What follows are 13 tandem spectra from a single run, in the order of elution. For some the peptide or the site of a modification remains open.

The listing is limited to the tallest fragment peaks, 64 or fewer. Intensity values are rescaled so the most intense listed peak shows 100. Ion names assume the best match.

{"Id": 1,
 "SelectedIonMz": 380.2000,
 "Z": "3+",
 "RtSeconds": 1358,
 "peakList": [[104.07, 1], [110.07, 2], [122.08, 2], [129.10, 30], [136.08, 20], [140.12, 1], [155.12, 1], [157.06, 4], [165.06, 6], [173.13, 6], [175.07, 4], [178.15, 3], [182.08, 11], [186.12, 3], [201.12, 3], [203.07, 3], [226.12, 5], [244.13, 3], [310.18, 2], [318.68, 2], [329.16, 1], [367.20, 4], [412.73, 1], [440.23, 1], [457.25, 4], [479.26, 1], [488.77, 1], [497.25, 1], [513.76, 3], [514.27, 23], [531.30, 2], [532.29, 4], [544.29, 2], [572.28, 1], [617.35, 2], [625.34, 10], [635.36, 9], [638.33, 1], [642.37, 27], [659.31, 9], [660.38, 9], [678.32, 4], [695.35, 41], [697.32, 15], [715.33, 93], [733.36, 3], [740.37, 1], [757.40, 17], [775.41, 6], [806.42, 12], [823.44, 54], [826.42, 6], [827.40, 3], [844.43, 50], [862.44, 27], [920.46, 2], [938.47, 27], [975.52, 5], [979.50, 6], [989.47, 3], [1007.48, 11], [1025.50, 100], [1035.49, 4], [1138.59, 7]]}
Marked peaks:
| m/z | ion |
|---|---|
| 182.08 | y1 |
| 310.18 | y2 |
| 367.20 | y3 |
| 638.33 | y5 |
| 695.35 | y6 |
| 823.44 | y7 |
| 938.47 | y8 |
| 1025.50 | y9 |
| 201.12 | b2 |
| 479.26 | b9^2 |
| 678.32 | y6-NH3 |
| 806.42 | y7-NH3 |
| 920.46 | y8-H2O |
| 173.13 | a2 |
| 1138.59 | precursor |
| 175.07 | internal-SD-CO |
| 186.12 | internal-KG |
| 203.07 | internal-SD |
| 244.13 | internal-DK |
| 329.16 | internal-GRD |
| 457.25 | internal-DKGR |
| 136.08 | imm Y |
Proposed peptide: LSDKGRDGKY
Reliability: 99%
Bonds covered: 8 of 9
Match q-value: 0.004

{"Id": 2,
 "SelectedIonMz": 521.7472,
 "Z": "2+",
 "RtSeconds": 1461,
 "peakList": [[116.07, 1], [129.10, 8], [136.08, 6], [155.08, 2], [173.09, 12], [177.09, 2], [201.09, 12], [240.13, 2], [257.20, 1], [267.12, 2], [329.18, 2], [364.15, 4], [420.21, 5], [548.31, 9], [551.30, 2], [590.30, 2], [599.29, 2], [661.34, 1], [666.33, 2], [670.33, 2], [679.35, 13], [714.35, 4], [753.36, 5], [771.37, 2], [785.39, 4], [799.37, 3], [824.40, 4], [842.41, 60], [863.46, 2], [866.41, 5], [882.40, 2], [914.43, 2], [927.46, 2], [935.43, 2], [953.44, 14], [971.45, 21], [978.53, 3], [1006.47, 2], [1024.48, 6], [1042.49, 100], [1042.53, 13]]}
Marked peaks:
| m/z | ion |
|---|---|
| 177.09 | y2 |
| 420.21 | y4 |
| 548.31 | y5 |
| 679.35 | y6 |
| 842.41 | y7 |
| 971.45 | y8 |
| 201.09 | b2 |
| 364.15 | b3 |
| 866.41 | b7 |
| 953.44 | b8 |
| 661.34 | y6-H2O |
| 824.40 | y7-H2O |
| 935.43 | b8-H2O |
| 173.09 | a2 |
| 1042.49 | precursor |
| 257.20 | internal-KK |
| 551.30 | internal-YMKK |
| 136.08 | imm Y |
Proposed peptide: AEYMKKDSA
Reliability: 99%
Bonds covered: 7 of 8
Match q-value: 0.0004
Probable co-eluting peptide: KEAPPM[Oxidation]EKP/2 at m/z 521.77, with y1 116.07, b3 329.18, b6 670.33, y6 714.35, y7 785.39, b7 799.37, y8 914.43, b8 927.46

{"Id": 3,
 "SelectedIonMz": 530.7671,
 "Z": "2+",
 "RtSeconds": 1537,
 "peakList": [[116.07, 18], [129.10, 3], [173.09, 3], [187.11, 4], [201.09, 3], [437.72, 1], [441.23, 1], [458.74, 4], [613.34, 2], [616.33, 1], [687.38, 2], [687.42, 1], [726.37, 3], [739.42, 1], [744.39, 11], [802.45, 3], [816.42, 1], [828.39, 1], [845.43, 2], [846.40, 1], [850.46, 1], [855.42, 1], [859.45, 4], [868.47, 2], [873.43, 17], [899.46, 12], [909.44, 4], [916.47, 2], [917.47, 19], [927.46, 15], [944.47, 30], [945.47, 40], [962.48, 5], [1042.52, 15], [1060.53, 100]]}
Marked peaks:
| m/z | ion |
|---|---|
| 116.07 | y1 |
| 687.42 | y6 |
| 802.45 | y7 |
| 846.40 | b7 |
| 945.47 | b8 |
| 828.39 | b7-H2O |
| 927.46 | b8-H2O |
| 917.47 | a8 |
| 1060.53 | precursor |
Proposed peptide: EEDKRTSVP
Reliability: 99%
Bonds covered: 4 of 8
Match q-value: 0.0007

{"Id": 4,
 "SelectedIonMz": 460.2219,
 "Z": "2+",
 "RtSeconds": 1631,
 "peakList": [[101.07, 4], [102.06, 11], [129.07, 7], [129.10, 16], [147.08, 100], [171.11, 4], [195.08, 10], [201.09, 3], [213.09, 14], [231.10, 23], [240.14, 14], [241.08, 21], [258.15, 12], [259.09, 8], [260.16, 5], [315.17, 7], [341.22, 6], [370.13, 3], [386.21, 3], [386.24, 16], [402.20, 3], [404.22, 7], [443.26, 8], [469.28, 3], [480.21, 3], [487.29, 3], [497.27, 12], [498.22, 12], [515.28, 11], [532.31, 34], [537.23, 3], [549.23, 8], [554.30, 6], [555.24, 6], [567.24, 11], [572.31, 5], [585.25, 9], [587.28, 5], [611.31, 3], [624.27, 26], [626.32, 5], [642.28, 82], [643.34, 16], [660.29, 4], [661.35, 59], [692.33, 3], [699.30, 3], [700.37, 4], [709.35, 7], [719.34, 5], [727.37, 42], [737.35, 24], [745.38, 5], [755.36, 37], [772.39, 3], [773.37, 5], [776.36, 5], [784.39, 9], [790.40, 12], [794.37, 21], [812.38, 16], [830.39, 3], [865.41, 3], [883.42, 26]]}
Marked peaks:
| m/z | ion |
|---|---|
| 147.08 | y2 |
| 260.16 | y3 |
| 404.22 | y5 |
| 532.31 | y6 |
| 661.35 | y7 |
| 790.40 | y8 |
| 259.09 | b2 |
| 660.29 | b6 |
| 773.37 | b7 |
| 830.39 | b8 |
| 129.07 | y2-H2O |
| 386.21 | y5-H2O |
| 515.28 | y6-NH3 |
| 258.15 | y6-NH3^2 |
| 643.34 | y7-H2O |
| 772.39 | y8-H2O |
| 241.08 | b2-H2O |
| 370.13 | b3-H2O |
| 498.22 | b4-H2O |
| 585.25 | b5-H2O |
| 642.28 | b6-H2O |
| 755.36 | b7-H2O |
| 812.38 | b8-H2O |
| 102.06 | a1 |
| 231.10 | a2 |
| 745.38 | a7 |
| 171.11 | internal-GL |
| 315.17 | internal-SGLG |
| 386.24 | internal-KSGL |
| 402.20 | internal-EKSG |
Proposed peptide: EEEKSGLGA
Reliability: 50%
Other possibilities: EEEKSGLQ - 45%
The evidence is split between these peptides.

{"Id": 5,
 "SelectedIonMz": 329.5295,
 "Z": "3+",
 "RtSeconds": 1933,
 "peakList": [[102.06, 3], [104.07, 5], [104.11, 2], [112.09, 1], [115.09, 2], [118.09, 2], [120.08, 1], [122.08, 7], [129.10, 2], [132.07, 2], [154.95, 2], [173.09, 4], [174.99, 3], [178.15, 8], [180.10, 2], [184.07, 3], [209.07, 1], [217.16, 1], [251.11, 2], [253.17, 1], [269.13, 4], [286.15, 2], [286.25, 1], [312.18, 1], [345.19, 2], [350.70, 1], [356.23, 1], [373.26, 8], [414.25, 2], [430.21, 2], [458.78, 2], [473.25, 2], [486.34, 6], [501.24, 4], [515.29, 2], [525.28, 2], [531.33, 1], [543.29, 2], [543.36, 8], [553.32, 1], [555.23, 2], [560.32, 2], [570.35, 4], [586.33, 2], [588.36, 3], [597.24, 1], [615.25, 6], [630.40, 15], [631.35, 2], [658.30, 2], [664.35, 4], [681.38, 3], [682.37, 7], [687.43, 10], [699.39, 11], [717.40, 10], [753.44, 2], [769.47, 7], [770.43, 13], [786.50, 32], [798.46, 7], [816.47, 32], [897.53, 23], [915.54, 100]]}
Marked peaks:
| m/z | ion |
|---|---|
| 118.09 | y1 |
| 217.16 | y2 |
| 373.26 | y3 |
| 486.34 | y4 |
| 543.36 | y5 |
| 630.40 | y6 |
| 786.50 | y7 |
| 915.54 | y8 |
| 501.24 | b5 |
| 770.43 | b7 |
| 356.23 | y3-NH3 |
| 769.47 | y7-NH3 |
| 897.53 | y8-H2O |
| 173.09 | a2 |
| 473.25 | a5 |
| 286.15 | internal-ER |
| 414.25 | internal-RSGL |
| 430.21 | internal-ERSG |
| 102.06 | imm E |
| 112.09 | imm R-NH3 |
Proposed peptide: AERSGLRVV
Reliability: 99%
Bonds covered: 8 of 8
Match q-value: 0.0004

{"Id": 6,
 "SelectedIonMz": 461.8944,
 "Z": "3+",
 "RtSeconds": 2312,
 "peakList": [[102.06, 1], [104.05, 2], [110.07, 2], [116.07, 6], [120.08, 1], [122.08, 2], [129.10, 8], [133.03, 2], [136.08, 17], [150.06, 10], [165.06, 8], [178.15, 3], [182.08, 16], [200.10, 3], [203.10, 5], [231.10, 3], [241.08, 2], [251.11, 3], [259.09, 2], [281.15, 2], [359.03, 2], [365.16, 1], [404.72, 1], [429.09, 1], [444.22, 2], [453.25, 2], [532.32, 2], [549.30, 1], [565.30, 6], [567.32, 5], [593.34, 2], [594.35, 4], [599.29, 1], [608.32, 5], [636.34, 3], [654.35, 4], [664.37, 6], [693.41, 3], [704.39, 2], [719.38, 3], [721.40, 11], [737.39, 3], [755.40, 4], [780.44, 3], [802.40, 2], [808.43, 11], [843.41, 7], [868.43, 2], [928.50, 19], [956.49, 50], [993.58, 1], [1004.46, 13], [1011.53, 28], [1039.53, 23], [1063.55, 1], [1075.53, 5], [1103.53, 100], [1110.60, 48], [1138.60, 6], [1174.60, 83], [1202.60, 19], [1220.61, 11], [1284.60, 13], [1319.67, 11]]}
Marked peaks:
| m/z | ion |
|---|---|
| 182.08 | y1 |
| 281.15 | y2 |
| 599.29 | y9^2 |
| 1284.60 | y10 |
| 843.41 | b7 |
| 956.49 | b8 |
| 1103.53 | b9 |
| 1202.60 | b10 |
| 1220.61 | y10-CH4SO |
| 1039.53 | b9-CH4SO |
| 1138.60 | b10-CH4SO |
| 928.50 | a8 |
| 1075.53 | a9 |
| 1174.60 | a10 |
| 104.05 | imm M |
| 136.08 | imm Y |
Proposed peptide: VSDRDRNLM[Oxidation]VY
Reliability: 99%
Bonds covered: 6 of 10
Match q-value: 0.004

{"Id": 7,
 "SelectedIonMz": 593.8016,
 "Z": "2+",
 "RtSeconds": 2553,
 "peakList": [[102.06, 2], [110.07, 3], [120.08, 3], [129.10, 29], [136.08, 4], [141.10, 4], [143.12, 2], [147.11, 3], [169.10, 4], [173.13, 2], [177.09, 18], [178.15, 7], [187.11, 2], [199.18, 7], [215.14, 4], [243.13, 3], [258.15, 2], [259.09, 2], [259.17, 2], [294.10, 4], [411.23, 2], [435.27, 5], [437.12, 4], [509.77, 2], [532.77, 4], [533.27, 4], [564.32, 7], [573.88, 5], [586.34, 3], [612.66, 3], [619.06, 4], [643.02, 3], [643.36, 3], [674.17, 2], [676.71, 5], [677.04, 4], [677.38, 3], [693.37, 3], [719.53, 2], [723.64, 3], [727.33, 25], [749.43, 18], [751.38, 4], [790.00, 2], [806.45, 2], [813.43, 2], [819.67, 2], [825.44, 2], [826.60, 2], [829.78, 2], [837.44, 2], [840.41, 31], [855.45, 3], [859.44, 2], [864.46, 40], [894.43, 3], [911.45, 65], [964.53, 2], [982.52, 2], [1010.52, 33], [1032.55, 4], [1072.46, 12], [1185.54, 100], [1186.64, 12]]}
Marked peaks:
| m/z | ion |
|---|---|
| 177.09 | y2 |
| 258.15 | b2 |
| 727.33 | b6 |
| 840.41 | b7 |
| 911.45 | b8 |
| 1010.52 | b9 |
| 894.43 | b8-NH3 |
| 982.52 | a9 |
| 411.23 | internal-PEIA |
| 102.06 | imm E |
Proposed peptide: KEENPEIAVSA
Reliability: 99%
Bonds covered: 5 of 10
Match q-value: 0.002

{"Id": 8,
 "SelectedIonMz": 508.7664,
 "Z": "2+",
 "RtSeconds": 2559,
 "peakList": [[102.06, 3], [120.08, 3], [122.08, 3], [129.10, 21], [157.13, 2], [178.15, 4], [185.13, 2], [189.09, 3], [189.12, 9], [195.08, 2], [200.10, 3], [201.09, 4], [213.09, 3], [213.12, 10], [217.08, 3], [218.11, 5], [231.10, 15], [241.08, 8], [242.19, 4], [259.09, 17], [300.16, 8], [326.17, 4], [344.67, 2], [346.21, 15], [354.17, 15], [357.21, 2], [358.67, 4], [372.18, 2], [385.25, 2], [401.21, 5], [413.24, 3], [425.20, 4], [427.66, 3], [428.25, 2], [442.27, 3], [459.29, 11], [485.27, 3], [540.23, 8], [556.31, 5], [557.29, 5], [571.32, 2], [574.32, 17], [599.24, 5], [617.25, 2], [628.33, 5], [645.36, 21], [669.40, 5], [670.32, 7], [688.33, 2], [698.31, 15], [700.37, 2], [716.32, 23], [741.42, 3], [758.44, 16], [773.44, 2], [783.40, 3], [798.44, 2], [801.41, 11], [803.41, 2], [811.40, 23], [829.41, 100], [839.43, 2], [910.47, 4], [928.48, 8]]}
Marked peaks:
| m/z | ion |
|---|---|
| 218.11 | y2 |
| 346.21 | y3 |
| 459.29 | y4 |
| 574.32 | y5 |
| 645.36 | y6 |
| 758.44 | y7 |
| 259.09 | b2 |
| 372.18 | b3 |
| 200.10 | y2-H2O |
| 201.09 | y2-NH3 |
| 442.27 | y4-NH3 |
| 556.31 | y5-H2O |
| 557.29 | y5-NH3 |
| 628.33 | y6-NH3 |
| 741.42 | y7-NH3 |
| 241.08 | b2-H2O |
| 354.17 | b3-H2O |
| 425.20 | b4-H2O |
| 540.23 | b5-H2O |
| 102.06 | a1 |
| 231.10 | a2 |
| 300.16 | internal-LAD |
| 357.21 | internal-DIK |
| 413.24 | internal-LADI |
| 428.25 | internal-ADIK |
| 485.27 | internal-DIKQ |
Proposed peptide: EELADIKQA
Reliability: 99%
Bonds covered: 6 of 8
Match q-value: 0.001

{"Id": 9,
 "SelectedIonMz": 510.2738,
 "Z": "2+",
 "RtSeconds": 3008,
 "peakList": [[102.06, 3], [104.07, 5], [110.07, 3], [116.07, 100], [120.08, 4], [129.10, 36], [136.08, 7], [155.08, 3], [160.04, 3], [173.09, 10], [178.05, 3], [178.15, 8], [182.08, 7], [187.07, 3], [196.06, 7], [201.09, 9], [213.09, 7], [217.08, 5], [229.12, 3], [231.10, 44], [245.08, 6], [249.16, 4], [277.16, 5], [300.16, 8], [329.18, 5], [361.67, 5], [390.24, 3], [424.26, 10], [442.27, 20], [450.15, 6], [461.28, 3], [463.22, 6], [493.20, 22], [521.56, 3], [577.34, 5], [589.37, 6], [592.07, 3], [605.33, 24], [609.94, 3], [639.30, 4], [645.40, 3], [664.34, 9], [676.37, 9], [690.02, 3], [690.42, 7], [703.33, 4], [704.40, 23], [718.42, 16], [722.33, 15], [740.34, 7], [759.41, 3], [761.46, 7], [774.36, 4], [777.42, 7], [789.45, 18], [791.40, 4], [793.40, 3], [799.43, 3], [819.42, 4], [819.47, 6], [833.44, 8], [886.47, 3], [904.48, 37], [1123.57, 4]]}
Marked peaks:
| m/z | ion |
|---|---|
| 116.07 | y1 |
| 231.10 | y2 |
| 819.47 | y7 |
| 201.09 | b2 |
| 329.18 | b3 |
| 442.27 | b4 |
| 605.33 | b5 |
| 718.42 | b6 |
| 789.45 | b7 |
| 904.48 | b8 |
| 213.09 | y2-H2O |
| 424.26 | b4-H2O |
| 886.47 | b8-H2O |
| 173.09 | a2 |
| 577.34 | a5 |
| 690.42 | a6 |
| 761.46 | a7 |
| 187.07 | internal-AD |
| 249.16 | internal-LY-CO |
| 277.16 | internal-LY |
| 300.16 | internal-LAD |
| 390.24 | internal-LYL |
| 461.28 | internal-LYLA |
| 463.22 | internal-YLAD |
| 102.06 | imm E |
| 136.08 | imm Y |
Proposed peptide: AEKLYLADP
Reliability: 99%
Bonds covered: 7 of 8
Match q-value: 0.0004

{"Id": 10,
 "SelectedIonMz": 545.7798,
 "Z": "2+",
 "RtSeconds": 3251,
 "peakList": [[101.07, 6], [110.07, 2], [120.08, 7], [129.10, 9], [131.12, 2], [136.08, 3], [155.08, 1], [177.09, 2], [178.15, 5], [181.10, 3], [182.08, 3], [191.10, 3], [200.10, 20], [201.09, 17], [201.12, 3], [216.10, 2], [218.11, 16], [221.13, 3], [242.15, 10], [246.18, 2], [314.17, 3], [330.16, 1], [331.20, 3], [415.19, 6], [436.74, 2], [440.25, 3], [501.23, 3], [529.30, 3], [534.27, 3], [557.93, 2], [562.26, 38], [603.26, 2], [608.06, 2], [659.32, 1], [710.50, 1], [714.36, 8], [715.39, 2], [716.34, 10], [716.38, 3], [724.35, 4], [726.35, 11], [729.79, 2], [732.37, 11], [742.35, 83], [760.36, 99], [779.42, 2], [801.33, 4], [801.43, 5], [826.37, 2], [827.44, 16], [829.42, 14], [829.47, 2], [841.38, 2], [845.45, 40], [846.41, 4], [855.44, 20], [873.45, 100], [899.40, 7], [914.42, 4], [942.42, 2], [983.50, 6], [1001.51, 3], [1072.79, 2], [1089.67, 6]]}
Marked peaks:
| m/z | ion |
|---|---|
| 218.11 | y2 |
| 331.20 | y3 |
| 529.30 | y5 |
| 415.19 | b3 |
| 562.26 | b4 |
| 659.32 | b5 |
| 330.16 | b5^2 |
| 760.36 | b6 |
| 873.45 | b7 |
| 1001.51 | b8 |
| 200.10 | y2-H2O |
| 201.09 | y2-NH3 |
| 314.17 | y3-NH3 |
| 742.35 | b6-H2O |
| 855.44 | b7-H2O |
| 983.50 | b8-H2O |
| 534.27 | a4 |
| 732.37 | a6 |
| 845.45 | a7 |
| 242.15 | internal-LQ |
| 440.25 | internal-PTLQ |
| 101.07 | imm Q |
| 120.08 | imm F |
Proposed peptide: REEFPTLQA
Reliability: 99%
Bonds covered: 6 of 8
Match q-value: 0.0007

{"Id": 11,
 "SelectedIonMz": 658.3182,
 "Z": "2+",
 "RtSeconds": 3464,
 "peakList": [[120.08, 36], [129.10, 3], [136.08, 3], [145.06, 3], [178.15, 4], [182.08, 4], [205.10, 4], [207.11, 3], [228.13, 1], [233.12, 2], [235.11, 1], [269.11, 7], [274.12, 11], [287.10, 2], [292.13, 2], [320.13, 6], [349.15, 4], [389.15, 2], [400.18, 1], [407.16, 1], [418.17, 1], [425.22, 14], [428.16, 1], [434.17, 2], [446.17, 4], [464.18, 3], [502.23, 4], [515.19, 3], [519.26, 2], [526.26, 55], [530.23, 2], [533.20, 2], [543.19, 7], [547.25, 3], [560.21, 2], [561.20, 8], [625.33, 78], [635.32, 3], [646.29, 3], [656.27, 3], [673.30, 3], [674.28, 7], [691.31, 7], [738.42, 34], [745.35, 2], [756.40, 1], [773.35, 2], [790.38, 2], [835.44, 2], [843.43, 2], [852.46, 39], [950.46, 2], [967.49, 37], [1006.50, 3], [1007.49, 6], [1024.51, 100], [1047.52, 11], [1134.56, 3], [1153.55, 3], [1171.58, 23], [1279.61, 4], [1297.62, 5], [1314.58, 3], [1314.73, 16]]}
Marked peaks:
| m/z | ion |
|---|---|
| 182.08 | y1 |
| 269.11 | y2 |
| 425.22 | y3 |
| 526.26 | y4 |
| 625.33 | y5 |
| 738.42 | y6 |
| 852.46 | y7 |
| 967.49 | y8 |
| 1024.51 | y9 |
| 1171.58 | y10 |
| 145.06 | b2 |
| 292.13 | b3 |
| 349.15 | b4 |
| 464.18 | b5 |
| 691.31 | b7 |
| 790.38 | b8 |
| 1047.52 | b10 |
| 1134.56 | b11 |
| 835.44 | y7-NH3 |
| 950.46 | y8-NH3 |
| 1006.50 | y9-H2O |
| 1007.49 | y9-NH3 |
| 274.12 | b3-H2O |
| 446.17 | b5-H2O |
| 560.21 | b6-H2O |
| 561.20 | b6-NH3 |
| 673.30 | b7-H2O |
| 674.28 | b7-NH3 |
| 773.35 | b8-NH3 |
| 205.10 | internal-FG |
| 207.11 | internal-SF-CO |
| 228.13 | internal-NL |
| 235.11 | internal-SF |
| 287.10 | internal-GDN |
| 320.13 | internal-FGD |
| 400.18 | internal-GDNL |
| 407.16 | internal-SFGD |
| 434.17 | internal-FGDN |
| 120.08 | imm F |
| 136.08 | imm Y |
Proposed peptide: GSFGDNLVTRSY
Reliability: 99%
Bonds covered: 10 of 11
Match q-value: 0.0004

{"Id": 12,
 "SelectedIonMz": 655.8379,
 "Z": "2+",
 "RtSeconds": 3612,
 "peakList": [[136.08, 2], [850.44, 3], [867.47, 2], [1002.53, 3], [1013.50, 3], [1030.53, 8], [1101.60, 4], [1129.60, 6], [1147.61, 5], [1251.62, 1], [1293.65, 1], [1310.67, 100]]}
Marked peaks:
| m/z | ion |
|---|---|
| 867.47 | b6 |
| 1030.53 | b7 |
| 1129.60 | b8 |
| 850.44 | b6-NH3 |
| 1013.50 | b7-NH3 |
| 1002.53 | a7 |
| 1101.60 | a8 |
| 1310.67 | precursor |
| 136.08 | imm Y |
Proposed peptide: RRFFPYYVY
Reliability: 90%
Bonds covered: 3 of 8
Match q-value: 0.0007

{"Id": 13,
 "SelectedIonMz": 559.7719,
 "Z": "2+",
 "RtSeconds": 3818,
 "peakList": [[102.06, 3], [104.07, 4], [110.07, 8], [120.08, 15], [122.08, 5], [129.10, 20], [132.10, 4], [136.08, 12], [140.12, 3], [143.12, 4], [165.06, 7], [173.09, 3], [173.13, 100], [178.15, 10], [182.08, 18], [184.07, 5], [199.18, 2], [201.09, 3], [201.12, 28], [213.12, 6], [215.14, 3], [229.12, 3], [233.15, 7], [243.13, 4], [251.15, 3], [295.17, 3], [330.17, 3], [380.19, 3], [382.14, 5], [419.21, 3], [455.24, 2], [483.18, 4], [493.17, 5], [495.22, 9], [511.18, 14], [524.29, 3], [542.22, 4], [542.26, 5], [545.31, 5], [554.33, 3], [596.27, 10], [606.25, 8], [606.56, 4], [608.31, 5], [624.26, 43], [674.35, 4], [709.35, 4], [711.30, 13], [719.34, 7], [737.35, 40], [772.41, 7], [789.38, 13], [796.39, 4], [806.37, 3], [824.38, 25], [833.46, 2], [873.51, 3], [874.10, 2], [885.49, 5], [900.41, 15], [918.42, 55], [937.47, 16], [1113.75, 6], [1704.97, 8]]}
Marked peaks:
| m/z | ion |
|---|---|
| 182.08 | y1 |
| 295.17 | y2 |
| 545.31 | y4 |
| 674.35 | y5 |
| 789.38 | y6 |
| 918.42 | y7 |
| 201.12 | b2 |
| 330.17 | b3 |
| 711.30 | b6 |
| 824.38 | b7 |
| 937.47 | b8 |
| 900.41 | y7-H2O |
| 806.37 | b7-H2O |
| 173.13 | a2 |
| 796.39 | a7 |
| 215.14 | internal-LE-CO |
| 243.13 | internal-LE |
| 251.15 | internal-HL |
| 380.19 | internal-EHL |
| 382.14 | internal-DEH |
| 495.22 | internal-DEHL |
| 511.18 | internal-EDEH |
| 102.06 | imm E |
| 110.07 | imm H |
| 136.08 | imm Y |
Proposed peptide: SLEDEHLLY
Reliability: 99%
Bonds covered: 7 of 8
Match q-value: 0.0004

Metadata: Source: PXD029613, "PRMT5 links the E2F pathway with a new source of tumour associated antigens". Taxon: Homo sapiens. Immunopeptidomics of HLA class I peptides from HCT116 colon cancer cells treated with the PRMT5 inhibitor T1-44 or DMSO vehicle. The aim is to find retained-intron-derived peptides presented on MHC class I after PRMT5 inhibition. Recorded for this sample: strain: HCT116; material: colon cancer cells. Enzyme: none (no digestion step). For these measurements the instrument was Orbitrap Fusion Lumos.